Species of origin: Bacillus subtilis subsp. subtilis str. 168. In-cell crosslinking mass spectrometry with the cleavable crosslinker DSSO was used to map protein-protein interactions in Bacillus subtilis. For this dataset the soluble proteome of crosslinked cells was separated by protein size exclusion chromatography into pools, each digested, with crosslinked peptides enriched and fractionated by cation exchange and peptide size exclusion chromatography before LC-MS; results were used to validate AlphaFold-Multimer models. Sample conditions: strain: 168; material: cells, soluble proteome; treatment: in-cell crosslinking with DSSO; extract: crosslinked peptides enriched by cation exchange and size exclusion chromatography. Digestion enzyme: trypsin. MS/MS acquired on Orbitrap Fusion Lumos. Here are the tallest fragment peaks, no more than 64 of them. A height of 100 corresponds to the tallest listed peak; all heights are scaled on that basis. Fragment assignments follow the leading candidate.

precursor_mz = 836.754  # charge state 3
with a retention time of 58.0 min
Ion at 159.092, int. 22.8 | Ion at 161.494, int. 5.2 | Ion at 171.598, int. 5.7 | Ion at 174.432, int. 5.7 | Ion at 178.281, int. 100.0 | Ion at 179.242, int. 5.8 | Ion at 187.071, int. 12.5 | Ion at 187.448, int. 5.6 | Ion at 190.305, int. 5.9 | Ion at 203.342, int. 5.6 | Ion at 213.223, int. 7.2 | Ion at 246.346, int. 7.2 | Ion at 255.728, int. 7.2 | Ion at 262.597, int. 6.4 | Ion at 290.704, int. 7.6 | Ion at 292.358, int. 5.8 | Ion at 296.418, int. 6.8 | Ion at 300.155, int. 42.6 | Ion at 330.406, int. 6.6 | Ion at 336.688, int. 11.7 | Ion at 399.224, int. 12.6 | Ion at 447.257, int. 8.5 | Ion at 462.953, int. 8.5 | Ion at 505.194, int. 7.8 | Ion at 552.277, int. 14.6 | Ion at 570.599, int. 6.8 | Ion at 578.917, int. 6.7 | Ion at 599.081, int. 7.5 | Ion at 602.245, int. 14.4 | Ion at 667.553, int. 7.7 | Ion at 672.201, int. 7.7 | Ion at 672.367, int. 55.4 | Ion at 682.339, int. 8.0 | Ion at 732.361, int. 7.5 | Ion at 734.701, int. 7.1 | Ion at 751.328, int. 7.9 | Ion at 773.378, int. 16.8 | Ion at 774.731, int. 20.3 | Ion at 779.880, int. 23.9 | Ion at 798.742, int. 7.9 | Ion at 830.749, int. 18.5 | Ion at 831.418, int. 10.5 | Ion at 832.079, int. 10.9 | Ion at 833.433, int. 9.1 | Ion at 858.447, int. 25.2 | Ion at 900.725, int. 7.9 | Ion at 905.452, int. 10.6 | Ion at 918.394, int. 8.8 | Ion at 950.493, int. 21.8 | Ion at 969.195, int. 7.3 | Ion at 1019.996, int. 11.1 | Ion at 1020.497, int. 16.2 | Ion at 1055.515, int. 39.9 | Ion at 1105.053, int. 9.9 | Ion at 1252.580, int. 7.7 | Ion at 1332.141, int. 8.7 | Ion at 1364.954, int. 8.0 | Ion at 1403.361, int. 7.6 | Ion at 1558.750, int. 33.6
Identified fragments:
447.257,y4
672.367,y6
336.688,y6^2
858.447,y7
1558.750,y13
779.880,y13^2
1019.996,y17^2
1055.515,y18^2
1105.053,y19^2
774.731,y20^3
187.071,b2
300.155,b3
399.224,b4
950.493,b9
682.339,b7-H2O
830.749,precursor-H2O^3
505.194,internal PYED
602.245,internal PPYED
159.092,imm. W
1020.497,y17^2 13C
Peptide call: DALVATEHLPPYEDVWPQKGDK
Chance of being right: 90%
Chemical formula: C114H170N28O36 | Intensity explained: 51% | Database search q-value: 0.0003 | Neutral mass: 2507.240 Da